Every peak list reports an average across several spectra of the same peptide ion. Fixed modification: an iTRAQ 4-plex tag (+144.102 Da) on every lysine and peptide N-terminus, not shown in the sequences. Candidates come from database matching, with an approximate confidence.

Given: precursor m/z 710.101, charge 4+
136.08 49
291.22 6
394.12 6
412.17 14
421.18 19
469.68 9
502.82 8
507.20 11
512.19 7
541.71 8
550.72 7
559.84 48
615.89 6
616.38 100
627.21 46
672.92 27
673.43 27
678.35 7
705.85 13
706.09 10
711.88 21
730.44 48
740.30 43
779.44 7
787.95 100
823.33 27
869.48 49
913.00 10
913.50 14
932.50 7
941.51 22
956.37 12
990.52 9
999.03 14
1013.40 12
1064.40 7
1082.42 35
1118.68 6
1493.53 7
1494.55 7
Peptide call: S(+79.97)AEDLTDGSYDDILNAEQLKK
Match confidence: 0.99
Alternative assignments: -
Calculated mass: 2836.3745 Da
Backbone bonds with an ion: 14 of 20
Residues whose order the peaks leave open: S1-E3, A16-K20
Matched peaks:
ion	m/z
y1	291.22
y6^2	502.82
y7	1118.68
y7^2	559.84
y8^2	616.38
y9^2	672.92
y10^2	730.44
y11^2	787.95
y12^2	869.48
y13^2	913.00
y14^2	941.51
y15^2	999.03
b3	512.19
b4	627.21
b5	740.30
b7	956.37
b8	1013.40
b12	1493.53
y11-17^2	779.44
y14-18^2	932.50
y15-17^2	990.52
b6-18	823.33
b9-18	1082.42
p-17^4	705.85
internal YDD	394.12
internal YDDI	507.20
Imm-Y	136.08
y9^2 iso1	673.43
p-17^4 iso1	706.09
y13^2 iso1	913.50
b12 iso1	1494.55

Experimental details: Sample organism: Mus musculus. Fragmentation | HCD.